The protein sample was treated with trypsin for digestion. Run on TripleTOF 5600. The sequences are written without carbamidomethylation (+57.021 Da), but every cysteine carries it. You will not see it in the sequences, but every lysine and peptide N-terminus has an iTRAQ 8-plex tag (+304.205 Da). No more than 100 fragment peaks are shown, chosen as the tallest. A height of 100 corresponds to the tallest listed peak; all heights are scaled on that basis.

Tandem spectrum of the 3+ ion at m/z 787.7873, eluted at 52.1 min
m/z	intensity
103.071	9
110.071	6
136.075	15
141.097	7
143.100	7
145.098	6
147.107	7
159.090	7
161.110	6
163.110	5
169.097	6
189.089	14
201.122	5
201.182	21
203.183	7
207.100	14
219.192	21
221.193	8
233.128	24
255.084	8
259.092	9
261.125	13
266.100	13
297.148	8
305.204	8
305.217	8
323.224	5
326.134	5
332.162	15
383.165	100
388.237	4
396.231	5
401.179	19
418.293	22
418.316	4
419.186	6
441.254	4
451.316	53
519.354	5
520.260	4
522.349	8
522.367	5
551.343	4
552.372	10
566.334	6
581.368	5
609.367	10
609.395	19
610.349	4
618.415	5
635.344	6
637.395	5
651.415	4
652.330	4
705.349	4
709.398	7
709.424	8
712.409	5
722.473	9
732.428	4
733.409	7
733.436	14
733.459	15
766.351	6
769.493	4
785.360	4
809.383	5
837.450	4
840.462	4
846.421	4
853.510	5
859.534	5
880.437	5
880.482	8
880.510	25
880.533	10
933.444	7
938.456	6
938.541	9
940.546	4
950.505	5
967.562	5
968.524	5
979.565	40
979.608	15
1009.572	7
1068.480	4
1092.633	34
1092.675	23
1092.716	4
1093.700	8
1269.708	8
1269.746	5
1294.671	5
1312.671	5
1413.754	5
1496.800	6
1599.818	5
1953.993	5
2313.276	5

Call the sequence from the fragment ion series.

The uncharged mass of the precursor at m/z 787.7873 (3+) is 2360.340 Da.

Reading the y ions from the C-terminus, with water plus a proton (19.018) as the start:
y1 451.316: +432.298 = K(+304.21)
y2 522.349: +71.033 = A
y3 609.395: +87.046 = S
y4 722.473: +113.078 = L/I
y6 938.541: +216.068 = tentatively D + T, or E + S, order unknown
y7 1009.572: +71.031 = A
y9 1269.708: +260.136 = tentatively F + L/I, or L/I + M(+15.99), or P + Y, order unknown
Remainder from the last y ion to MH+: 1091.64 = a gap, left open

b ladder as read from the N-terminus, with a proton (1.007) as the base:
b1 418.293: +417.286 = L/I with the terminal +304.21
b2 519.354: +101.061 = T
b3 618.415: +99.061 = V
b4 733.436: +115.021 = tentatively D
b5 880.510: +147.074 = F
b6 979.565: +99.055 = V

Between the cleavages of b 979.565 and y 1269.708, by the precursor mass: 113.08 = L/I

Sequence with mass gaps: LTV(115.021 Da)FVL(260.136 Da)A(216.068 Da)LSAK. Read L as L or I.

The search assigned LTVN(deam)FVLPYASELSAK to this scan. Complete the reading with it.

N(deam) weighs 115.027, for the gap of 115.021.
PY weighs 260.116, for the gap of 260.136.
SE weighs 216.075, for the gap of 216.068.
Calculated mass 2360.345 Da; observed 2360.340 Da.

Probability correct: 0.99
Assignments:
451.316,y1+
522.349,y2+
609.395,y3+
722.473,y4+
938.541,y6+
1009.572,y7+
1269.708,y9+
635.344,y9++
418.293,b1+
519.354,b2+
618.415,b3+
733.436,b4+
880.510,b5+
979.565,b6+
1092.675,b7+
732.428,y11-H2O++
332.162,internal PYA
136.075,imm Y